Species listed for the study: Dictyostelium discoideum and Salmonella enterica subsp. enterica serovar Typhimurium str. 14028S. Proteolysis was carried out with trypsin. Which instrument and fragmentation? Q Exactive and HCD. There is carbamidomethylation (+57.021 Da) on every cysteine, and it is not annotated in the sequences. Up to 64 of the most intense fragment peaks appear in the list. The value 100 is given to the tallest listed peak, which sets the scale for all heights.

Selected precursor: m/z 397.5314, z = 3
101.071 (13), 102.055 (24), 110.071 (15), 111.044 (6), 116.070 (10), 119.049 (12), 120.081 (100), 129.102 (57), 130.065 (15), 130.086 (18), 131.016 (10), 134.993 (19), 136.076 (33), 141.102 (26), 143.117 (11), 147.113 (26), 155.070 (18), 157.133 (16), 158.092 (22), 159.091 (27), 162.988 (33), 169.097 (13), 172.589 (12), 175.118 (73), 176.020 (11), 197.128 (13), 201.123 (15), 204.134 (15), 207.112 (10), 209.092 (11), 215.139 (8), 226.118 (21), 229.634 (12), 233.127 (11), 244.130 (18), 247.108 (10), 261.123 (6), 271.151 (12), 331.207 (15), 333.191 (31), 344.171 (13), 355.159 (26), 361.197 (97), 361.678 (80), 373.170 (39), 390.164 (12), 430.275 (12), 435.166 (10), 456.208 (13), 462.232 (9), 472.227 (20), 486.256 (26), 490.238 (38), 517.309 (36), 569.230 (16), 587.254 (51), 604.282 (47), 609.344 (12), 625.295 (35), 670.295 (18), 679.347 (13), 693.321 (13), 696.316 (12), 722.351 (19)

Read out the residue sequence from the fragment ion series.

Converting the precursor at m/z 397.5314 (3+) to neutral mass gives 1189.572 Da.

y ions, from the C-terminus, starting at water plus a proton (19.018):
y1 175.118: +156.100 = R
y2 361.197: +186.079 = W
y3 490.238: +129.041 = E
y4 604.282: +114.044 = N
Beyond the last y ion, up to the whole peptide (MH+): 586.30 = an unread stretch

b series, read from the N-terminus, beginning at a proton (1.007):
b2 244.130: +243.123 = a gap (could be D + K, or R + S, in either order)
b3 373.170: +129.040 = E
b4 486.256: +113.086 = L/I

Joining the ladders at b 486.256 and y 604.282: 101.05 = T

These singly charged ions give only part of the sequence: <243.123>ELTNEWR. Leu and Ile weigh the same, so both are written L.

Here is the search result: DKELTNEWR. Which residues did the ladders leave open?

Gap 243.123 -> DK (243.122)
Calculated mass 1189.573 Da; observed 1189.572 Da.

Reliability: confident
Fragment ions:
imm. E: 102.06
y1-NH3: 158.09
imm. W: 159.09
y2-NH3++: 172.59
y1: 175.12
b2-H2O: 226.12
b2: 244.13
y2-NH3: 344.17
b3-H2O: 355.16
y2: 361.20
b3: 373.17
y3-H2O: 472.23
b4: 486.26
y3: 490.24
y4-NH3: 587.25
y4: 604.28